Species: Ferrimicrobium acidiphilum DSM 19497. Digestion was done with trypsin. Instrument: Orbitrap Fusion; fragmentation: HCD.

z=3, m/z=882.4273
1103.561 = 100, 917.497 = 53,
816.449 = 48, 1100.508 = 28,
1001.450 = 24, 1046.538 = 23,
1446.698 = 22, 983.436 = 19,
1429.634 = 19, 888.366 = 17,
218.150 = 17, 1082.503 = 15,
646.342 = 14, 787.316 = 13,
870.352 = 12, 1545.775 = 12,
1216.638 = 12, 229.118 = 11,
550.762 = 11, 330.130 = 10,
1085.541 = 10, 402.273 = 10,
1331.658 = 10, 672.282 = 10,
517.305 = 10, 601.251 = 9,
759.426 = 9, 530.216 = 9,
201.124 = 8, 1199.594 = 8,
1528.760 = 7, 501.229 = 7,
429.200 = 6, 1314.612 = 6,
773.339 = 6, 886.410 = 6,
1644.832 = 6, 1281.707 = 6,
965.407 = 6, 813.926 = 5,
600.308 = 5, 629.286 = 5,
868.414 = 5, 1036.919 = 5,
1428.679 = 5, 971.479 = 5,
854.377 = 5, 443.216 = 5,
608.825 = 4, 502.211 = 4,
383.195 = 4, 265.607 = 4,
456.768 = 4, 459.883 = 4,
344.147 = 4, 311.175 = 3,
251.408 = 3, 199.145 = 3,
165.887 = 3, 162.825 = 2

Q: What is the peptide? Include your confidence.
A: VEDDAAADTIVVDDLGETGLEDAIAK - secure

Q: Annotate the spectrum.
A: 199.145 internal VV, 201.124 a2, 218.150 y2, 229.118 b2, 330.130 internal VDD, 344.147 b3, 402.273 y4, 429.200 internal VVDD, 443.216 internal VDDL, 517.305 y5, 530.216 b5, 600.308 y12-NH3²⁺, 601.251 b6, 608.825 y12²⁺, 646.342 y6, 672.282 b7, 759.426 y7, 787.316 b8, 813.926 y16-H2O²⁺, 816.449 y8, 870.352 b9-H2O, 888.366 b9, 917.497 y9, 983.436 b10-H2O, 1001.450 b10, 1046.538 y10, 1082.503 b11-H2O, 1085.541 y11-H2O, 1100.508 b11, 1103.561 y11, 1199.594 b12, 1216.638 y12, 1314.612 b13, 1331.658 y13, 1428.679 y14-H2O, 1429.634 b14, 1446.698 y14, 1528.760 y15-NH3, 1545.775 y15, 1644.832 y16